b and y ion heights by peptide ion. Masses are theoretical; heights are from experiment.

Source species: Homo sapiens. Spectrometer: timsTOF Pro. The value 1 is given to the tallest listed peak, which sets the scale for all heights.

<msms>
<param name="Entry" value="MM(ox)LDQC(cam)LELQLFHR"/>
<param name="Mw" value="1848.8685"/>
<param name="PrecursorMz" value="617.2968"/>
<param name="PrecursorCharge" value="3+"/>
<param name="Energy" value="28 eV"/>
<productMz>279.083 392.167 407.240 459.246 507.194 572.330 608.319 635.253 672.348 700.389 729.862 786.404 795.283 813.473 859.921 942.516 1037.410 1055.600 1278.553 1458.716</productMz>
<h>0.41 0.37 0.67 0.36 0.36 1.00 0.07 0.25 0.65 0.61 0.42 0.77 0.22 0.33 0.31 0.28 0.20 0.24 0.18 0.13</h>
<ion>"b2" "b3" "y6^2" "y3" "b4" "y4" "y9^2" "b5" "y10^2" "y5" "y11^2" "y12^2" "b6" "y6" "y13^2" "y7" "b8" "y8" "b10" "y11"</ion>
</msms>

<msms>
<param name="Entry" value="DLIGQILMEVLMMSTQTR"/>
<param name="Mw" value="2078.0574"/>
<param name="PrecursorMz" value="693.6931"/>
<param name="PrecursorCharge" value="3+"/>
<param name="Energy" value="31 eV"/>
<productMz>484.239 527.282 592.305 640.366 723.345 753.451 854.386 884.491 967.470 1013.534 1066.538 1112.602</productMz>
<h>0.79 0.62 1.00 0.56 0.31 0.71 0.49 0.62 0.24 0.15 0.15 0.15</h>
<ion>"y8^2" "b5" "y5" "b6" "y6" "b7" "y7" "b8" "y8" "b9" "y9" "b10"</ion>
</msms>

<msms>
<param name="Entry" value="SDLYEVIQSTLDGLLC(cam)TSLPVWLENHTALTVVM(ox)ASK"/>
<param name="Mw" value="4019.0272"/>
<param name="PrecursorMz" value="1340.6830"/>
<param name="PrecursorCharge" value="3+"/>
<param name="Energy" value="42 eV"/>
<productMz>551.286 608.256 650.354 707.325 820.409 858.443 948.467 956.503 1056.562 1136.547 1386.209</productMz>
<h>0.29 1.00 0.44 0.41 0.28 0.40 0.28 0.38 0.50 0.37 0.52</h>
<ion>"y5" "b5" "y6" "b6" "b7" "y15^2" "b8" "y17^2" "y19^2" "b10" "y25^2"</ion>
</msms>

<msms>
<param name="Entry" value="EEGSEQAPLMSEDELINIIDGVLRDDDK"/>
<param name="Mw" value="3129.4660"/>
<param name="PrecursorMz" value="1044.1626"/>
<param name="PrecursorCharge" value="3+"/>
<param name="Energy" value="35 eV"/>
<productMz>532.189 660.247 731.284 743.399 828.337 917.469 941.421 1030.013 1032.496 1072.462 1095.533 1145.580 1200.602</productMz>
<h>0.67 0.72 1.00 0.80 0.16 0.87 0.43 0.30 0.47 0.26 0.42 0.40 0.35</h>
<ion>"b5" "b6" "b7" "y13^2" "b8" "y8" "b9" "y18^2" "y9" "b10" "y19^2" "y10" "y21^2"</ion>
</msms>

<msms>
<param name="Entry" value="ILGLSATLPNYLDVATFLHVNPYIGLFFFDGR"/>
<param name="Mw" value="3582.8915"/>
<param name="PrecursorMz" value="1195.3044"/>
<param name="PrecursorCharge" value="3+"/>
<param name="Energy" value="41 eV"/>
<productMz>232.140 397.281 484.313 555.350 656.398 769.482 1143.641</productMz>
<h>1.00 0.41 0.43 0.81 0.54 0.07 0.30</h>
<ion>"y2" "b4" "b5" "b6" "b7" "b8" "b11"</ion>
</msms>

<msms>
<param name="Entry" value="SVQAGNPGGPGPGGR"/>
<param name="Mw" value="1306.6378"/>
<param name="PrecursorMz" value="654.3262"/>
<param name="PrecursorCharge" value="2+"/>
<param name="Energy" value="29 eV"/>
<productMz>315.166 386.203 386.215 443.225 540.289 557.268 597.310 654.321 654.332 751.385 768.363 865.416 865.427 922.438 922.449 993.486 1121.545</productMz>
<h>0.46 0.71 1.00 0.56 0.62 0.41 0.48 0.57 0.45 0.97 0.33 0.13 0.37 0.60 0.41 0.68 0.43</h>
<ion>"b3" "b4" "y4" "b5" "y6" "b6" "y7" "b7" "y8" "y9" "b9" "b10" "y10" "b11" "y11" "y12" "y13"</ion>
</msms>

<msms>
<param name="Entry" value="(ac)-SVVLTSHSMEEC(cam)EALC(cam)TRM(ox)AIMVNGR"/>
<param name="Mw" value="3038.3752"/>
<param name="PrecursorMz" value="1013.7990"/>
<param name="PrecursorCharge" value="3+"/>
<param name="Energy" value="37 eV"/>
<productMz>229.118 328.187 345.192 441.271 801.842 938.400 1300.063 1356.605</productMz>
<h>0.12 0.60 0.50 0.91 0.70 1.00 0.25 0.21</h>
<ion>"b2" "b3" "y6^2" "b4" "b14^2" "b16^2" "y22^2" "y23^2"</ion>
</msms>

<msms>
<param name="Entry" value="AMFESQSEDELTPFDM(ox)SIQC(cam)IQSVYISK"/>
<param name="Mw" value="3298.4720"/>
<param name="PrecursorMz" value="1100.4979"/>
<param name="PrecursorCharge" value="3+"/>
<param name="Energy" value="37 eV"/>
<productMz>234.145 347.229 510.292 669.858 696.393 781.319 824.451 844.405 937.535 966.466 1016.990 1025.388 1073.532 1097.566 1138.053 1154.431 1225.625 1267.515 1368.562</productMz>
<h>0.61 0.92 0.82 0.18 0.59 0.22 0.99 1.00 0.43 0.97 0.88 0.45 0.78 0.09 0.78 0.42 0.63 0.51 0.41</h>
<ion>"y2" "y3" "y4" "y11^2" "y6" "b7" "y7" "y14^2" "y8" "y16^2" "y17^2" "b9" "y18^2" "y9" "y19^2" "b10" "y10" "b11" "b12"</ion>
</msms>

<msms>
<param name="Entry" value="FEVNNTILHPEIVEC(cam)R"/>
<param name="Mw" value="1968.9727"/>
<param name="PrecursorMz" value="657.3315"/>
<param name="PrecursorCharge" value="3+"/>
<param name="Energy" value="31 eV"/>
<productMz>277.118 335.150 376.187 451.724 464.192 490.230 520.253 563.261 576.795 604.273 633.337 676.345 683.861 705.320 740.882 797.904 805.387 818.404 847.438 902.440 911.959 931.488 1039.499 1068.547 1152.583</productMz>
<h>0.19 0.30 0.22 0.31 0.14 0.16 0.23 0.20 0.13 0.16 0.22 0.22 0.40 0.19 0.29 1.00 0.41 0.13 0.88 0.47 0.16 0.21 0.28 0.25 0.02</h>
<ion>"b2" "y2" "b3" "y7^2" "y3" "b4" "y8^2" "y4" "y9^2" "b5" "y10^2" "y5" "y11^2" "b6" "y12^2" "y13^2" "y6" "b7" "y14^2" "y7" "y15^2" "b8" "y8" "b9" "y9"</ion>
</msms>

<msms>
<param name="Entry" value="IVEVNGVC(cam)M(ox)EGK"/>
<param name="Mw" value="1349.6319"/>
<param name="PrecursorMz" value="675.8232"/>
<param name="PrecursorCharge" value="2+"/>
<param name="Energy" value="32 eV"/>
<productMz>342.202 480.212 555.314 612.335 640.243 739.311 796.333 910.376 1009.444 1138.487 1237.555</productMz>
<h>0.79 0.54 0.64 0.60 0.54 1.00 0.38 0.65 0.48 0.24 0.07</h>
<ion>"b3" "y4" "b5" "b6" "y5" "y6" "y7" "y8" "y9" "y10" "y11"</ion>
</msms>